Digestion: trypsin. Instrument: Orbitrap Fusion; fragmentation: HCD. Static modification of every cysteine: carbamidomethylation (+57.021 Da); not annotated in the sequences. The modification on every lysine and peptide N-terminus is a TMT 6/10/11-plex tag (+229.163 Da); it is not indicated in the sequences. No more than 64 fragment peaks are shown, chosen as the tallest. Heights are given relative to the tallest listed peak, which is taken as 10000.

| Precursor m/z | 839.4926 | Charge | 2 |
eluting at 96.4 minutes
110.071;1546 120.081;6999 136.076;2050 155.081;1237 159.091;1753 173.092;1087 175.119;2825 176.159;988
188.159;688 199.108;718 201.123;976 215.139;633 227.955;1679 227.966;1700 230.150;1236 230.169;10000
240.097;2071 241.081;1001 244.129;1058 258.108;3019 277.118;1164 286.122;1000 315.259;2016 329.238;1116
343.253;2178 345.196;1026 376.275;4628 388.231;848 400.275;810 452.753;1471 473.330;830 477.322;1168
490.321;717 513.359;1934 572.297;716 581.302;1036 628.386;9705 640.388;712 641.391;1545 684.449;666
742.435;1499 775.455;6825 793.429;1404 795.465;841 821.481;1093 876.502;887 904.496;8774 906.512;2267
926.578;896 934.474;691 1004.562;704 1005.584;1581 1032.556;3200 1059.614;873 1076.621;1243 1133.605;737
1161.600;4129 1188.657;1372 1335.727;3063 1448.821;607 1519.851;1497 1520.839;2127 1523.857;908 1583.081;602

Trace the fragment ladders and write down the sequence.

Charge 2+ and m/z 839.4926 put the neutral mass of the precursor at 1676.971 Da.

With water plus a proton (19.018) as the starting point, the y ladder from the C-terminus reads:
y1 175.119: +156.101 = R
y? 1059.614: +884.495 = a stretch that the mass alone does not identify
y? 1188.657: +129.043 = E
y? 1335.727: +147.070 = F
Between the last y ion and the whole peptide (MH+): 342.25 = L/I with the terminal +229.16

For the b series, read from the N-terminus and start from a proton (1.007):
b1 343.253: +342.246 = L/I with the terminal +229.16
b2 490.321: +147.068 = F
b? 793.429: +303.108 = a stretch that the mass alone does not identify
b? 906.512: +113.083 = L/I
b? 1005.584: +99.072 = V
b? 1076.621: +71.037 = A

The complement of y 1059.614 lies 174.06 from b 793.429: maybe S + S
The complement of y 175.119 lies 427.25 from b 1076.621: a stretch that the mass alone does not identify

Combined: LFE{174.06}LVA{427.25}R. These steps give only the mass of each gap. I and L are not distinguished.

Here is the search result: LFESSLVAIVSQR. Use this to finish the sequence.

The gap of 174.06 is SS, calculated 174.064.
The gap of 427.25 is IVSQ, calculated 427.243.
Peptide mass: 1676.966 Da (calculated).

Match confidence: 99%
Fragment annotation:
| m/z | ion |
|---|---|
| 120.08 | imm F |
| 175.12 | y1 |
| 230.17 | tag ion |
| 315.26 | a1 |
| 343.25 | b1 |
| 490.32 | b2 |
| 793.43 | b5 |
| 906.51 | b6 |
| 1005.58 | b7 |
| 1059.61 | y10 |
| 1076.62 | b8 |
| 1188.66 | y11 |
| 1335.73 | y12 |